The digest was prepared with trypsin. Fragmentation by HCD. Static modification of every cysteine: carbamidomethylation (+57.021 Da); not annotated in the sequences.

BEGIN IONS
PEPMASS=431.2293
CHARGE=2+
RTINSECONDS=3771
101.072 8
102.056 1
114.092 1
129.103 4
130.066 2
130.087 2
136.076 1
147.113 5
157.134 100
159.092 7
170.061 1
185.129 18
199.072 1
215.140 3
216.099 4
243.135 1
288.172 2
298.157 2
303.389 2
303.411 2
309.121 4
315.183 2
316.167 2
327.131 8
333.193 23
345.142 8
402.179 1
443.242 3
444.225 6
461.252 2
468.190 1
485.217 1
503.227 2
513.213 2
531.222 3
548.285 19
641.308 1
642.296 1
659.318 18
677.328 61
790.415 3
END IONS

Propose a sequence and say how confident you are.
AIESQWK
Confidence: very strong, 99%
Also possible: nothing close

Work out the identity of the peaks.
101.07 immonium Q, 102.06 immonium E, 129.10 y1-18, 130.09 y1-17, 147.11 y1, 157.13 a2, 159.09 immonium W, 185.13 b2, 215.14 IE-28 internal, 216.10 SQ internal, 243.14 IE internal, 315.18 y2-18, 316.17 y2-17, 327.13 ESQ-18 internal, 333.19 y2, 345.14 ESQ internal, 402.18 SQW internal, 443.24 y3-18, 444.23 y3-17, 461.25 y3, 531.22 ESQW internal, 548.29 y4, 659.32 y5-18, 677.33 y5, 790.42 y6

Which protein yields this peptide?
Superoxide dismutase [Mn], mitochondrial (Sod2, Q00637), residues 112 to 118.

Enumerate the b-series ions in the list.
b2.

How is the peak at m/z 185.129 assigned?
The m/z 185.129 peak is b2, meaning the first 2 residues (AI), charge 1+.